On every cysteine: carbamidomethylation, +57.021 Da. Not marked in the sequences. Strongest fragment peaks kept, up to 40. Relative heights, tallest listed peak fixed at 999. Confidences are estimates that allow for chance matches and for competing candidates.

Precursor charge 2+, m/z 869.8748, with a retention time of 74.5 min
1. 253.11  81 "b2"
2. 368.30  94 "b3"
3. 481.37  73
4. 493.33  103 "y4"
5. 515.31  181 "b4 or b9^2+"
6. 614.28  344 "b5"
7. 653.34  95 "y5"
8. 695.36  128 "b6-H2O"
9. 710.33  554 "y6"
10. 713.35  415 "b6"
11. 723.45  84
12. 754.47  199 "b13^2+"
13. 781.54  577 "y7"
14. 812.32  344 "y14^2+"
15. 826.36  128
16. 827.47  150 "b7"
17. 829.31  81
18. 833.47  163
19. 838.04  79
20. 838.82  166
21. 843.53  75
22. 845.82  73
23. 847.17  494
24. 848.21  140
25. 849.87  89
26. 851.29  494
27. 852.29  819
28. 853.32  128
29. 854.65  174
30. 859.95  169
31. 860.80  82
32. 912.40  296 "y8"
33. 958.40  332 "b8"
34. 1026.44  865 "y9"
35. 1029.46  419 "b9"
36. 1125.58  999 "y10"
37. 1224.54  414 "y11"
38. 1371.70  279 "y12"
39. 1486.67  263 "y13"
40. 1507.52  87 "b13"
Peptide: DHDFVVNMAGCNFGR
Estimated probability: 99%
Modifications: only the fixed ones
Error: -0.1 ppm
Intensity explained: 67%
Bond coverage: 12 of 14
Protein match: Probable alpha-1,6-mannosyltransferase MNN10 (MNN10, P50108)
Position in protein: 352-366
Protein's organism: Saccharomyces cerevisiae

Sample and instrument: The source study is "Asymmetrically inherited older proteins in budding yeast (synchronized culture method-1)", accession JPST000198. The origin of the sample is Saccharomyces cerevisiae. Experimental condition: material: mother cells; treatment: alpha-factor synchronization; time: one cell cycle after G1 release; fraction: fraction 8. The sample was digested using trypsin. The data come from LTQ Orbitrap. Fragment masses are of low resolution, good to about 0.5 m/z.